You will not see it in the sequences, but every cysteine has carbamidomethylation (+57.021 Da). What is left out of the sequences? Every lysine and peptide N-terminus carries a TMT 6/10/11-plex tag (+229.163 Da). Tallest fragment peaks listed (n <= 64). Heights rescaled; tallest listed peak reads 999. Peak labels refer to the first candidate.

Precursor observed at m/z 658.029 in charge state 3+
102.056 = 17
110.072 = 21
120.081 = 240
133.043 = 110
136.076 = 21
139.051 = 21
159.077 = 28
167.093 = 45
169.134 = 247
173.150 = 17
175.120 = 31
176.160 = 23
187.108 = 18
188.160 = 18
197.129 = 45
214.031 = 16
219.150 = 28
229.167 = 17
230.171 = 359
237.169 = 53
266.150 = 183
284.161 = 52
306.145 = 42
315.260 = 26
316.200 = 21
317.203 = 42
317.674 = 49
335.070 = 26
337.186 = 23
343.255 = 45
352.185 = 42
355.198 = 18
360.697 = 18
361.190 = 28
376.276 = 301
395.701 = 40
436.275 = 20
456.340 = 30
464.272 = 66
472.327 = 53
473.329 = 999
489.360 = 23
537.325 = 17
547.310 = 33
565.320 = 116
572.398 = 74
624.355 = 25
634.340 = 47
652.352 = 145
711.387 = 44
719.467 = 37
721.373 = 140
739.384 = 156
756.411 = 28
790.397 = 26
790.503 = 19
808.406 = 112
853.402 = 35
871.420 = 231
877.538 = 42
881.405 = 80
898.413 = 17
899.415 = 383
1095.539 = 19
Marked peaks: y2 (473.329) | b6 (899.415) | whole tag (230.171) | y1 (376.276) | int(PV-CO) (169.134) | F immonium (120.081) | a6 (871.420) | int(PVS-H2O) (266.150) | b5 (739.384) | b4 (652.352) | b5-H2O (721.373) | b3 (565.320) | C(cam) immonium (133.043) | b6-H2O (881.405) | y3 (572.398) | b2 (464.272) | y2(2+) (237.169) | int(PVS) (284.161) | b4-H2O (634.340) | int(PV) (197.129) | a5 (711.387) | b1 (317.203) | y6 (877.538) | int(SAF) (306.145) | y4 (719.467) | b3-H2O (547.310) | int(SA) (159.077) | a4 (624.355) | a2 (436.275) | y5 (790.503) | b8 (1095.539) | int(PVSA) (355.198) | int(VS) (187.108)
Peptide candidates:
- SFTSSCPVSAFVPK, probability 0.99
Mods: only the fixed ones | Chemical formula: C84[13C]8H144N18[15N]2O25S | Theoretical neutral mass: 1971.0541 Da | Cleavages seen: 12 of 13 | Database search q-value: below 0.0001 | Protein: Oxaloacetate tautomerase FAHD1, mitochondrial (Fahd1, Q8R0F8) | Residues: 121-134 | Species: Mus musculus | Precursor neutral mass: 1971.065 Da | Stretches of unproven order: P7-V8

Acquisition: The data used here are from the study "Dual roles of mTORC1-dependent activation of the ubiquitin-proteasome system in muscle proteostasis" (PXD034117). Derived from Mus musculus. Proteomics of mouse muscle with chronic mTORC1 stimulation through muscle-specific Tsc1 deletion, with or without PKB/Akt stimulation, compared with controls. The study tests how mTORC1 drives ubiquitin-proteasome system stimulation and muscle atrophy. The proteins were cleaved with trypsin. Acquisition was done on Q Exactive HF.